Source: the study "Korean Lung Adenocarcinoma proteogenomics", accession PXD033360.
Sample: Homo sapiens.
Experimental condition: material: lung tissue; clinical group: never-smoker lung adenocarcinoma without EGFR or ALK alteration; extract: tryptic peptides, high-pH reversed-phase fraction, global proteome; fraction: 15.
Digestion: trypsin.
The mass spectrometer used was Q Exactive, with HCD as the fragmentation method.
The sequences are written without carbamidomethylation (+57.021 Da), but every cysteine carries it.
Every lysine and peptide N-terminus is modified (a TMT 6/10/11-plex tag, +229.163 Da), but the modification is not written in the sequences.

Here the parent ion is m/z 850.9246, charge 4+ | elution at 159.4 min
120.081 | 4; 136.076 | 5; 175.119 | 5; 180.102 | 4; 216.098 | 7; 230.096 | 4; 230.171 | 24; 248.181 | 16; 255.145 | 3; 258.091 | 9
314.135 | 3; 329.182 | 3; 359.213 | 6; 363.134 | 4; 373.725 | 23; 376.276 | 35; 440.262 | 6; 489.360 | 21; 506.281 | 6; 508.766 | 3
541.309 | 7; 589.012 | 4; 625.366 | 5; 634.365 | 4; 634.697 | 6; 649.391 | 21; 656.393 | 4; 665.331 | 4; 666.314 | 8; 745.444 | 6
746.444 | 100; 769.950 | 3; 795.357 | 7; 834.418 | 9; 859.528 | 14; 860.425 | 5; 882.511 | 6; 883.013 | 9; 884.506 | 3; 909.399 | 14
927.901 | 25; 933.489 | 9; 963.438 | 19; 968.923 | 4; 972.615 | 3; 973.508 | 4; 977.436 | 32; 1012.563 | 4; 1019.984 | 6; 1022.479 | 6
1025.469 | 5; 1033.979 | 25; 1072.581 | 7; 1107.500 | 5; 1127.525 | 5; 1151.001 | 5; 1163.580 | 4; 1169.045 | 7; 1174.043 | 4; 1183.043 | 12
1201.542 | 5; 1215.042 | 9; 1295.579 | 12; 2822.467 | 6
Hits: {"EFCENLSADCRENVIM(ox)SQILPCIK": "99%"}
Modifications: oxidation on M16
Chemical formula: C138[13C]8H240N36[15N]2O46S4
Theoretical neutral mass: 3399.6701 Da
Precursor mass error: -0.2 ppm
Backbone bonds with an ion: 17 of 23
Protein: Serine/threonine-protein phosphatase 2A 65 kDa regulatory subunit A alpha isoform (PPP2R1A, P30153)
Position in protein: 308-331
Peaks accounted for:
Imm-F: 120.081
int SQ: 216.098
int PC-28: 230.096
whole tag: 230.171
int PC: 258.091
int SQI: 329.182
b1: 359.213
int M(ox)SQ: 363.134
y4^2+: 373.725
y1: 376.276
y2: 489.360
b2: 506.281
y3: 649.391
b3: 666.314
y4: 746.444
b4: 795.357
y5: 859.528
b5: 909.399
b13^2+: 927.901
b14-17^2+: 968.923
y6: 972.615
b14^2+: 977.436
b6: 1022.479
b15-17^2+: 1025.469
b15^2+: 1033.979
b16^2+: 1107.500
b18^2+: 1215.042
b9: 1295.579